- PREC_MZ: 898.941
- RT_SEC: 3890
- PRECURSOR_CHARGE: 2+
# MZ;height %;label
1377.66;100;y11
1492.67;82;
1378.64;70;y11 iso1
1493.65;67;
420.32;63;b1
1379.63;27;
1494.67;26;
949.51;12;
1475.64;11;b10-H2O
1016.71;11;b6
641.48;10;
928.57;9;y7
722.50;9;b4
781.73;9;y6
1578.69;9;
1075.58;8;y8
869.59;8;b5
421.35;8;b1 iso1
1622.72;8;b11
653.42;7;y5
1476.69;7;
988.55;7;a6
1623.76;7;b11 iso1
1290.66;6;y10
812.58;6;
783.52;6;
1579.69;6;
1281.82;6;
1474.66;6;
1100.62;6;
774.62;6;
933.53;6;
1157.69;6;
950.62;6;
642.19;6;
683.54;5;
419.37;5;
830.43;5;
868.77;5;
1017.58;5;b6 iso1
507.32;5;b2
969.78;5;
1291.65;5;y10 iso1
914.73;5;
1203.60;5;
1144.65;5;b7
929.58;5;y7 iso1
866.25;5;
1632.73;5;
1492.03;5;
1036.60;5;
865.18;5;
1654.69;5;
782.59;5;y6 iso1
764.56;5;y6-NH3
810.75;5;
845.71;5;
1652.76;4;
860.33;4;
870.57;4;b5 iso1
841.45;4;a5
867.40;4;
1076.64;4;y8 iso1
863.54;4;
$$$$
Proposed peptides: {"[+304.2054]-N[+0.9840]SSQFFQSYVER": "98%"}
Modifications: an iTRAQ 8-plex tag on the N-terminus and deamidation on N1 | Molecular formula: C73[13C]7H117N20[15N]O26 | Share of listed intensity explained: 50% | Cleavages seen: 7 of 11 | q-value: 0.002 | From protein: Cytoskeleton-associated protein 5 (Ckap5, A0A8I6ALB1)

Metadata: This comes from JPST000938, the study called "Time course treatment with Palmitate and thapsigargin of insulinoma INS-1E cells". The sample was sourced from Rattus rattus. Sample details: material: INS-1E insulinoma cells; strain: INS-1E. Peptides were produced with trypsin as the protease. Mass spectrometer: LTQ Orbitrap Velos. Fragmentation method: CID. Low-resolution MS/MS; allow 0.5 m/z on fragment masses.